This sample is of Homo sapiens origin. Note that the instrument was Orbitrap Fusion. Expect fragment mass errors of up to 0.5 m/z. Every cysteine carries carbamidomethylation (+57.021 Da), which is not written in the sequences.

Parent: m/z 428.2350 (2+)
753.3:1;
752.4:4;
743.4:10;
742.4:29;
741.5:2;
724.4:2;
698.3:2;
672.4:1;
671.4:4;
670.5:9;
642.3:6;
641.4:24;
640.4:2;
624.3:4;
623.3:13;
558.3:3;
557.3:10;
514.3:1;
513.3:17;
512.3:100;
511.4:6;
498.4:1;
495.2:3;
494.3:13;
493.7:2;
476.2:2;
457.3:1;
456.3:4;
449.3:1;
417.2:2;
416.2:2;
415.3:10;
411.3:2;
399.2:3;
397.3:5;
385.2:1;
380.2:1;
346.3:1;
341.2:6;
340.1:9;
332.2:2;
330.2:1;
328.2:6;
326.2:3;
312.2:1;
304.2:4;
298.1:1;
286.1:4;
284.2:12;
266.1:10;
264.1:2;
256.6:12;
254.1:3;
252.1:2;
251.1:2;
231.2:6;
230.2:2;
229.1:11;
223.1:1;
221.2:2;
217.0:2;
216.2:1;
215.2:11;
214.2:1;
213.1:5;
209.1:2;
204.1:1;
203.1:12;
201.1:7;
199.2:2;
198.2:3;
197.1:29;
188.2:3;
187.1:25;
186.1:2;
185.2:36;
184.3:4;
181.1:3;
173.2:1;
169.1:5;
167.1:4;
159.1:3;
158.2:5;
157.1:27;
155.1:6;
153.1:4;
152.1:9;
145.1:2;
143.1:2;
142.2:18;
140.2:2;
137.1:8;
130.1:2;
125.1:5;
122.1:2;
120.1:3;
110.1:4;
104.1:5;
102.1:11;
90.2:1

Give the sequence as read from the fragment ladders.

The precursor, m/z 428.2350 with charge state 2+, has neutral mass 854.455 Da.

In the y series, reading runs from the C-terminus and begins at water plus a proton (19.018):
y? 185.2: +166.2 = an unread stretch
y? 284.2: +99.0 = V
y? 415.3: +131.1 = M
y? 512.3: +97.0 = P
y? 641.4: +129.1 = E
y? 742.4: +101.0 = T
Remaining mass between the last y ion and MH+: 113.1 = L/I

These singly charged ions give only part of the sequence: LTEPMV[166.2]. I and L are not distinguished.

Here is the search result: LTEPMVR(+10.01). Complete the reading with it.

- R(+10.01): calculated 166.109, observed 166.2
Total: 854.456 Da calculated, 854.455 Da from the precursor.

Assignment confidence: very strong
Fragment ions: 185.2: y1 +R(+10.01) | 284.2: y2 +V | 415.3: y3 +M | 512.3: y4 +P | 256.6: y4^2+ | 641.4: y5 +E | 742.4: y6 +T | 215.2: b2 +LT | 266.1: y2-H2O | 397.3: y3-H2O | 494.3: y4-H2O | 623.3: y5-H2O | 197.1: b2-H2O | 326.2: b3-H2O | 187.1: a2 | 104.1: immonium M | 416.2: y3 iso1 | 513.3: y4 iso1 | 642.3: y5 iso1 | 743.4: y6 iso1